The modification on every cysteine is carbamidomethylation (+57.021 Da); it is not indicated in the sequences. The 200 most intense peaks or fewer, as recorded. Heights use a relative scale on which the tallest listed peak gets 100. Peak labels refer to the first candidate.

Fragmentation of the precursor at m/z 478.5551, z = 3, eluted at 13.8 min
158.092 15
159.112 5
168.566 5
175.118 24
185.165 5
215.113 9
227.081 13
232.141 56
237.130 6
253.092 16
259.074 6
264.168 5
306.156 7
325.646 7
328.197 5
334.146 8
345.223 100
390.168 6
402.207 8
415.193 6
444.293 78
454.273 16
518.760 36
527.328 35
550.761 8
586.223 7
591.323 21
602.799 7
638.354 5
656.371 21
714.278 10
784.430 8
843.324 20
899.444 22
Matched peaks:
158.092  y1-NH3
175.118  y1
215.113  y2-NH3
232.141  y2
253.092  int. HD
328.197  y3-NH3
334.146  b3
345.223  y3
444.293  y4
518.760  y9-CH4SO^2+
527.328  y5-CH4SO
550.761  y9^2+
586.223  b5
591.323  y5
656.371  y6-CH4SO
714.278  b6
784.430  y7-CH4SO
843.324  b7
Top hit: M(ox)SVHDQEM(ox)VIGR
Est. probability: 0.99
Chemical formula: C57H96N18O21S2 | Calculated mass: 1432.6439 Da | Protein: Dye-decolorizing peroxidase YfeX (yfeX, P76536) | Organism: Escherichia coli | Observed mass: 1432.643 Da

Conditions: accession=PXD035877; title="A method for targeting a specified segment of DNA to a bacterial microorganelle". The sample comes from Escherichia coli. Experimental condition: strain: JW0336 (Keio collection, lacI deletion); material: affinity-purified Pdu microcompartments; treatment: L-arabinose induction; dose: 0.4% L-arabinose; time: 1 h induction; medium: M9 minimal medium with 0.2% glucose; extract: SDS-PAGE gel band tryptic digest; method: nanoLC C18, solariX XR FT-ICR, HCD MS/MS. Protease: trypsin. Fragmentation technique: HCD.